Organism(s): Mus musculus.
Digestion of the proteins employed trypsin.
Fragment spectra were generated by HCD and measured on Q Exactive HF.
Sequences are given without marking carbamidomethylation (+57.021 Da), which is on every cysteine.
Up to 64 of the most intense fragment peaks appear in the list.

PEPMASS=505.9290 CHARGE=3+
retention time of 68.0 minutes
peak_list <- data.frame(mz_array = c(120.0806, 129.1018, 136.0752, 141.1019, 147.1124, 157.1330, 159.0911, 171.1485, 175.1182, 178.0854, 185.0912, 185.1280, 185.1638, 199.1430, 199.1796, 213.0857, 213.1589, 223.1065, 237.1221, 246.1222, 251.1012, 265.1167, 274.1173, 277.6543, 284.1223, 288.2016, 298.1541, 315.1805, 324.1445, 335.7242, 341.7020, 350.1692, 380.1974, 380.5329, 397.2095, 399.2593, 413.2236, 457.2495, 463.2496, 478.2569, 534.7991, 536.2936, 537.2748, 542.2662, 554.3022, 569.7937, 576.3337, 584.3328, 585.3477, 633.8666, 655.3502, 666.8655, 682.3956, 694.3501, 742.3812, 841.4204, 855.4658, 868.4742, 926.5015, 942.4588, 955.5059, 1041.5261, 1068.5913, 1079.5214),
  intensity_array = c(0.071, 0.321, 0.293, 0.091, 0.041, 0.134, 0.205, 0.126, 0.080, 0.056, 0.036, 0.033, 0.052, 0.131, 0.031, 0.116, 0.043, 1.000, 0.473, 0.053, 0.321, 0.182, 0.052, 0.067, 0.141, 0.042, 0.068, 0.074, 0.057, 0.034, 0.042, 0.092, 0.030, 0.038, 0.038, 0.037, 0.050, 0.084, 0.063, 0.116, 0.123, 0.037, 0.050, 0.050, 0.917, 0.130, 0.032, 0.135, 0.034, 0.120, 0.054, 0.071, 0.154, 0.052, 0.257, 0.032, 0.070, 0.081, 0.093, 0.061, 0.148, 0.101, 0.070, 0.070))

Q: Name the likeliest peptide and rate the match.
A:
* TYLPDALSLEHTR 99%

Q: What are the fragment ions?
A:
136.0752 imm. Y
175.1182 y1
237.1221 a2
265.1167 b2
284.1223 int(PDA)
380.1974 y10(3+)
380.5329 y10(3+) iso1
397.2095 int(LPDA)
413.2236 y3
542.2662 y4
569.7937 y10(2+)
655.3502 y5
742.3812 y6
855.4658 y7
926.5015 y8
1041.5261 y9